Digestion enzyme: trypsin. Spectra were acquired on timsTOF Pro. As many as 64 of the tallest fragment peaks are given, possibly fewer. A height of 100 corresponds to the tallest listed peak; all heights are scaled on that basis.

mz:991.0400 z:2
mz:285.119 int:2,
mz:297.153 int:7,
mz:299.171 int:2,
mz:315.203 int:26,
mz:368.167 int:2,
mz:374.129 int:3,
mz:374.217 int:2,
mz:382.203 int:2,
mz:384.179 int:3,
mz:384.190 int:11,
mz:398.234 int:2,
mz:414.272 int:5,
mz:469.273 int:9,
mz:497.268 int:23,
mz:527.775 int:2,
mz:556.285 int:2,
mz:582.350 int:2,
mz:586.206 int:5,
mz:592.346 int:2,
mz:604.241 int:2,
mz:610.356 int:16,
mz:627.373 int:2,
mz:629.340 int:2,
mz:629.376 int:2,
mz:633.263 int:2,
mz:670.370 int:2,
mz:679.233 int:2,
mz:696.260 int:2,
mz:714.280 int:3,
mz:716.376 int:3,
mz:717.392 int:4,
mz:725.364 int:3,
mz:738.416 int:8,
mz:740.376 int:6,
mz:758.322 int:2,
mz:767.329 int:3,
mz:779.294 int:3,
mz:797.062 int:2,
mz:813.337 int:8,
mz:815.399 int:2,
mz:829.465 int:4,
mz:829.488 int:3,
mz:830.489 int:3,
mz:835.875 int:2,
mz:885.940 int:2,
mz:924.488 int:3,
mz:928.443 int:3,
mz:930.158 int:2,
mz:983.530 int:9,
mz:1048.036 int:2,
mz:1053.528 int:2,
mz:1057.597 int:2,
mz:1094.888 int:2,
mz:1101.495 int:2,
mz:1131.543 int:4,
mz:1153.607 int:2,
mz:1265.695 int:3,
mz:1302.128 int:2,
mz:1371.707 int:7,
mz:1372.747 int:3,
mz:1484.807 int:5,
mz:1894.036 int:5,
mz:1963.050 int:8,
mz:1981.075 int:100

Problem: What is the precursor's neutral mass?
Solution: The expression (m/z − 1.00728) × 2 evaluates to 1980.065 Da.

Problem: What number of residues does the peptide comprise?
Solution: The peptide is 18 residues long.

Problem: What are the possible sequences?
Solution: SPAQILQWQ(+0.98)VLSNTVPAK, probability 0.99

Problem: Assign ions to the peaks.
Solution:
y3	315.203
y4	414.272
y8	829.488
y10	1057.597
y12	1371.707
y13	1484.807
y17	1894.036
b4	384.190
b5	497.268
b6	610.356
b7	738.416
b8	924.488
b9	1053.528
b11	1265.695
b6-H2O	592.346
a5	469.273
p	1981.075
internal PAQ	297.153
y8 iso1	830.489

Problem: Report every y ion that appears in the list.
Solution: y3, y4, y8, y10, y12, y13 and y17.

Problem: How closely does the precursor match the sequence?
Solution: theoretical_mz=991.0413; error=-1.3 ppm.

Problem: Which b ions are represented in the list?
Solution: b4, b5, b6, b7, b8, b9 and b11.

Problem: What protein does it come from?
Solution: Kappa-casein (CSN3, P02668, Bos taurus), residues 90 to 107.